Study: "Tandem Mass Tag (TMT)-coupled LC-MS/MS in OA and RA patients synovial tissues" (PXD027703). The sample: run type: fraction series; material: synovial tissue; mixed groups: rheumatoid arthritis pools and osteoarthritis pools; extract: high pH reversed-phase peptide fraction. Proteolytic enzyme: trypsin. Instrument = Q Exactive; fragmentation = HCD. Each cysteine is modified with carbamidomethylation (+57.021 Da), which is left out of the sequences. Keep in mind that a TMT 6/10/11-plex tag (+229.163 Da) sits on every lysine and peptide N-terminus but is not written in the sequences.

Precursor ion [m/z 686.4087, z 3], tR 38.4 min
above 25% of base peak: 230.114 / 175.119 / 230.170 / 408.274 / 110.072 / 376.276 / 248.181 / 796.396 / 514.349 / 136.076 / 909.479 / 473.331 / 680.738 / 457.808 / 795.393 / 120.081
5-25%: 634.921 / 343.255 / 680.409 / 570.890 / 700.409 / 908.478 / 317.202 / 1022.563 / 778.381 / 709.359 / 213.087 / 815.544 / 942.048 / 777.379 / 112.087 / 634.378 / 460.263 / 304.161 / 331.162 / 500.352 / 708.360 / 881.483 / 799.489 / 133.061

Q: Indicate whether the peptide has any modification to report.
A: No, there is none to report.

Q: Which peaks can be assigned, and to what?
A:
mz,ion
112.087,imm(R-NH3)
175.119,y1+
230.170,whole tag
343.255,b1+
408.274,b3++
457.808,b4++
460.263,y3+
514.349,b5++
570.890,b6++
634.921,b7++
680.409,precursor-H2O+++
680.738,precursor-NH3+++
799.489,b10++
815.544,b3+
942.048,b12++

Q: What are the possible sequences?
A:
  LKDVLLQVDDERR [99%]